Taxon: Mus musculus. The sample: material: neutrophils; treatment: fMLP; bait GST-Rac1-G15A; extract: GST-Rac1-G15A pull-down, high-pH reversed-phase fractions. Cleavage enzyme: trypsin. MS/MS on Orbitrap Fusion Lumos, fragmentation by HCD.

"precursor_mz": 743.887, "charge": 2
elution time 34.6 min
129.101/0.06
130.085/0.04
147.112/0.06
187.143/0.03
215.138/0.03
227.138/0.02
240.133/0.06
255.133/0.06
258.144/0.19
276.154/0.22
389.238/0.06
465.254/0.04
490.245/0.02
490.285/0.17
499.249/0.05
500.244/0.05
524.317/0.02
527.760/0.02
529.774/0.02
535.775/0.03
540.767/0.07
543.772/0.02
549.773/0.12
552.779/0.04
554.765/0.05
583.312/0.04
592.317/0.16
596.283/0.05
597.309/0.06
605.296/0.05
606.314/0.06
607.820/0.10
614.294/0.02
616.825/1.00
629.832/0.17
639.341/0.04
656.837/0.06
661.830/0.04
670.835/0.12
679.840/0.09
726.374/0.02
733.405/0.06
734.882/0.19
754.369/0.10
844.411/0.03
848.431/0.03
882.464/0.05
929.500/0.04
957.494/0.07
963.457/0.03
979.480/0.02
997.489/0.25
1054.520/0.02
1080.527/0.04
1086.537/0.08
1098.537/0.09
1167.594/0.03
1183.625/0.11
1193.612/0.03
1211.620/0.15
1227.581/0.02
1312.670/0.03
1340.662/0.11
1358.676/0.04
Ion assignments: 147.11 y1, 276.15 y2, 389.24 y3, 490.29 y4, 733.41 y6, 848.43 y7, 963.46 y8, 616.83 y10^2+, 255.13 b2, 524.32 b4, 639.34 b5, 754.37 b6, 882.46 b7, 997.49 b8, 499.25 b8^2+, 1098.54 b9, 549.77 b9^2+, 1211.62 b10, 606.31 b10^2+, 1340.66 b11, 670.84 b11^2+, 129.10 y1-18, 130.09 y1-17, 258.14 y2-18, 607.82 y10-18^2+, 979.48 b8-18, 490.25 b8-18^2+, 1080.53 b9-18, 540.77 b9-18^2+, 1193.61 b10-18, 597.31 b10-18^2+, 661.83 b11-18^2+, 227.14 a2, 726.37 a6, 1183.63 a10, 1312.67 a11, 734.88 p-18^2+, 187.14 internal TI-28, 215.14 internal TI, 500.24 internal DLRD
Candidate sequences: {"[+26.0157]-LDLRDDKDTIEK": "85%"}
Modifications: an acetaldehyde adduct on the N-terminus; Matched intensity: 76%; Precursor neutral mass: 1485.759 Da; Order not fixed by the main ion series: L1-D2, L3-R4